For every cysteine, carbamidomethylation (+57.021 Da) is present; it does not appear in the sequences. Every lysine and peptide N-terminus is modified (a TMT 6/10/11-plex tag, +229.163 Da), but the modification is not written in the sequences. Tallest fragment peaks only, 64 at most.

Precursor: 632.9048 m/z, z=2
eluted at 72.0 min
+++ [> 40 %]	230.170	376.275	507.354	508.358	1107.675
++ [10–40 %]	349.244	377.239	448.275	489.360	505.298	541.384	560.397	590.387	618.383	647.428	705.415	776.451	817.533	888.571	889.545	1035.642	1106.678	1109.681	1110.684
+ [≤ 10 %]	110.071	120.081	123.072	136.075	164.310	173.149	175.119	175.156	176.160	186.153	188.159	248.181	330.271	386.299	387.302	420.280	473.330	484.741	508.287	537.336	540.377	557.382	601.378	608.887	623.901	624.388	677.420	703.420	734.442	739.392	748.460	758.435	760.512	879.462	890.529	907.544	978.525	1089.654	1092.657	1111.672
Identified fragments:
376.275,y(1)
489.360,y(2)
560.397,y(3)
647.428,y(4)
760.512,y(5)
817.533,y(6)
888.571,y(7)
377.239,b(1)
448.275,b(2)
505.298,b(3)
618.383,b(4)
705.415,b(5)
776.451,b(6)
758.435,b(6)-H2O
349.244,a(1)
420.280,a(2)
590.387,a(4)
677.420,a(5)
748.460,a(6)
623.901,prec-H2O²⁺
624.388,prec-NH3²⁺
120.081,immonium F
230.170,tag ion
Peptide: FAGISALK
Certainty: 99%
Mods: only the fixed ones; Molecular formula: C54[13C]8H103N11[15N]2O14; Backbone bonds with an ion: 7 of 7; Protein: ATP-dependent (S)-NAD(P)H-hydrate dehydratase (Naxd, Q9CZ42); Location: 87-94; Species: Mus musculus; Neutral mass: 1263.795 Da; Specificity: one end was not made by the enzyme; Stretches of unproven order: none

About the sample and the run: Species listed for the study: Homo sapiens and Mus musculus. Sample conditions: method: TMT isobaric labelling, high pH reversed-phase fractionation, nanoLC-MS/MS DDA; fraction: fraction 7. Digest: trypsin. The data were collected using HCD fragmentation.